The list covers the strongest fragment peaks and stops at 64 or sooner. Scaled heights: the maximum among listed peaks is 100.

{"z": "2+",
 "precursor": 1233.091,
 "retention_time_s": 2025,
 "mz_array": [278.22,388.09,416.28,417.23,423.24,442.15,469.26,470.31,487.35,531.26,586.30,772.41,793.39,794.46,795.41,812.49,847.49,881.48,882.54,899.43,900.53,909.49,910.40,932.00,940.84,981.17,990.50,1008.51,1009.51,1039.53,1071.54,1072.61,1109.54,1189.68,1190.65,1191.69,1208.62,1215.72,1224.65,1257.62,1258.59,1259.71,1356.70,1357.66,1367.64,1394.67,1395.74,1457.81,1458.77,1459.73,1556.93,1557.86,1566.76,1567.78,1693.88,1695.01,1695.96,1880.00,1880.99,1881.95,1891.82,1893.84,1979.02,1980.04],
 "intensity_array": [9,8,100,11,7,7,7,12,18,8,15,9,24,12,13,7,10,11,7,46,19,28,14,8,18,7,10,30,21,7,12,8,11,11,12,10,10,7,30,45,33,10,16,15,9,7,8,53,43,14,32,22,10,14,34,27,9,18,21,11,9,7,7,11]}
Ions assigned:
m/z 388.09: b4
m/z 416.28: y4
m/z 417.23: y4 13C
m/z 469.26: b5-H2O
m/z 470.31: b5-NH3
m/z 487.35: b5
m/z 531.26: y5
m/z 586.30: b6
m/z 772.41: b7
m/z 795.41: y8-NH3
m/z 812.49: y8
m/z 847.49: y17 2+
m/z 881.48: a8 or y9-H2O
m/z 899.43: y9
m/z 900.53: y9 13C
m/z 909.49: b8
m/z 910.40: b8 13C
m/z 940.84: y18 2+
m/z 981.17: y19-H2O 2+
m/z 990.50: b9-H2O
m/z 1008.51: b9
m/z 1009.51: b9 13C
m/z 1039.53: y20 2+
m/z 1071.54: y11
m/z 1072.61: y11 13C
m/z 1109.54: b10
m/z 1190.65: b11-H2O
m/z 1208.62: b11
m/z 1257.62: y13
m/z 1258.59: y13 13C
m/z 1356.70: y14
m/z 1357.66: y14 13C
m/z 1394.67: b13
m/z 1457.81: y15
m/z 1458.77: y15 13C
m/z 1556.93: y16
m/z 1557.86: y16 13C
m/z 1566.76: b15
m/z 1693.88: y17
m/z 1695.01: y17 13C
m/z 1880.00: y18
m/z 1880.99: y18 13C
m/z 1979.02: y19
Peptide: GSNEVVWHVTVGEGDSPIADGPSR
Estimated confidence: very strong, 99%
Modifications: none; Calculated monoisotopic mass: 2464.1619 Da; Intensity explained: 79%; Bonds covered: 13 of 23; Precursor neutral mass: 2464.167 Da

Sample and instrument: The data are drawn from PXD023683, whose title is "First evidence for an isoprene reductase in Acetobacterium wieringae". Conditions of this sample: organism: enrichment culture (Acetobacterium wieringae and Comamonas sp.); material: cells; medium: H2/bicarbonate minimal medium; treatment: no isoprene; time: 10 days. Digestion was done with trypsin. MS instrument: Orbitrap Fusion Lumos | fragmentation: HCD. The fragment scans are low resolution (about ±0.5 m/z).